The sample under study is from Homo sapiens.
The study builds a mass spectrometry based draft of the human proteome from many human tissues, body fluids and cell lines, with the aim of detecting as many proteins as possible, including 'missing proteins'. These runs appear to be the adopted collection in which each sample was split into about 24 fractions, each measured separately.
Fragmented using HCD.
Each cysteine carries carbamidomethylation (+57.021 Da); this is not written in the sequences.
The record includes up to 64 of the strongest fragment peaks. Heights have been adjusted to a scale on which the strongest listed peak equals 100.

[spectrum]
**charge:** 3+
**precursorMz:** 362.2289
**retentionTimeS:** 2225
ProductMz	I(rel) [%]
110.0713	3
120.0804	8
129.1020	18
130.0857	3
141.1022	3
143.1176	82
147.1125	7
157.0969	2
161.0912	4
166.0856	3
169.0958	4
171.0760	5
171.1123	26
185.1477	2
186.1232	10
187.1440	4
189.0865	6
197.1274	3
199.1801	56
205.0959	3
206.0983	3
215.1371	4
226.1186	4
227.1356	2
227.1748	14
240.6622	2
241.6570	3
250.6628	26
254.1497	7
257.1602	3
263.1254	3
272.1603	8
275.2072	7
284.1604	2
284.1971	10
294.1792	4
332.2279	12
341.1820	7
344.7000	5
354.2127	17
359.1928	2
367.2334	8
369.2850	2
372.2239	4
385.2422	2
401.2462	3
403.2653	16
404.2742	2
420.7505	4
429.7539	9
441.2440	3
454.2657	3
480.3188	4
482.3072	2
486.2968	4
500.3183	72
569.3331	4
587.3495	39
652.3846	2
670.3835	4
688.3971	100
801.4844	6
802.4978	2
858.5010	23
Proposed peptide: ILGITSPAGKK
Assignment confidence: high
Modified residues: none
Elemental formula: C49H89N13O14
Monoisotopic mass: 1083.6652 Da
Bonds covered: 10 of 10
Source protein: Phosphoenolpyruvate carboxykinase [GTP], mitochondrial (PCK2, Q16822)
Location: 285-295
Residues the ladder does not order: none
Peak assignments:
| m/z | ion |
|---|---|
| 129.1020 | y1-H2O |
| 130.0857 | y1-NH3 |
| 141.1022 | internal PA-CO |
| 143.1176 | internal LG-CO |
| 147.1125 | y1 |
| 161.0912 | internal TS-CO |
| 169.0958 | internal PA |
| 171.0760 | internal TS-H2O |
| 171.1123 | internal LG |
| 186.1232 | internal GK |
| 187.1440 | internal IT-CO |
| 189.0865 | internal TS |
| 197.1274 | internal IT-H2O |
| 199.1801 | a2 |
| 215.1371 | internal IT |
| 226.1186 | internal PAG |
| 227.1748 | b2 |
| 250.6628 | y5++ |
| 254.1497 | internal GIT-H2O |
| 257.1602 | internal AGK |
| 272.1603 | internal GIT |
| 275.2072 | y2 |
| 284.1971 | b3 |
| 294.1792 | y6++ |
| 332.2279 | y3 |
| 344.7000 | y7++ |
| 354.2127 | internal PAGK |
| 359.1928 | internal GITS |
| 385.2422 | internal LGIT |
| 401.2462 | y8++ |
| 403.2653 | y4 |
| 420.7505 | y9-H2O++ |
| 429.7539 | y9++ |
| 480.3188 | b5-H2O |
| 486.2968 | y10++ |
| 500.3183 | y5 |
| 587.3495 | y6 |
| 670.3835 | y7-H2O |
| 688.3971 | y7 |
| 801.4844 | y8 |
| 858.5010 | y9 |